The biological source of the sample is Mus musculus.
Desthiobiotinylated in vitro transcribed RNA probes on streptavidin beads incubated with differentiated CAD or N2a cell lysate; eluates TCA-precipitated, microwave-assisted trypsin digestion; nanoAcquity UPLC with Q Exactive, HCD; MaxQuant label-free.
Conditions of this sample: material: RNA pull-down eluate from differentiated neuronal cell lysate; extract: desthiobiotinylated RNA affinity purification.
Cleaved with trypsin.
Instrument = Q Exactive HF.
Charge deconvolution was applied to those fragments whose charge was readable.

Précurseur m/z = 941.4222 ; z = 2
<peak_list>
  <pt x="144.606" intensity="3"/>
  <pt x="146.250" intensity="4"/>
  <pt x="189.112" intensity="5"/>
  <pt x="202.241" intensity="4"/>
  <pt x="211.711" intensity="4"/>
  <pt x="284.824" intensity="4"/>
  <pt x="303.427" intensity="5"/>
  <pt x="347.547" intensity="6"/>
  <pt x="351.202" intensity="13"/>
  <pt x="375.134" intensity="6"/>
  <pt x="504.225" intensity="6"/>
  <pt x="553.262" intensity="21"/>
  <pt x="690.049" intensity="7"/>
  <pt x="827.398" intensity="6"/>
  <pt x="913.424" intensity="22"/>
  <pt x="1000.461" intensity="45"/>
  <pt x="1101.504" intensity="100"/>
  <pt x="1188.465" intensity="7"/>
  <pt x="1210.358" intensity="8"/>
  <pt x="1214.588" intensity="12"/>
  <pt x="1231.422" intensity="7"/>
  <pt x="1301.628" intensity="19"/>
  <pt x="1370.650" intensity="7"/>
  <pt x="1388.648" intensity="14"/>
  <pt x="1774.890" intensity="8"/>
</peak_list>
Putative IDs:
- MSSSTSSLTSSSSVSDGFK (high, 90%)
Modified residues: none
Cleavages seen: 8 of 18
Taxon: Mus musculus
Stretches of unproven order: M1-T5, S11-V14, S15-D16, G17-K19
Fragment matches: y3 (351.20); b4-H2O (375.13); y5 (553.26); y9 (913.42); y10 (1000.46); y11 (1101.50); y12 (1214.59); y13 (1301.63); y14-H2O (1370.65); y14 (1388.65)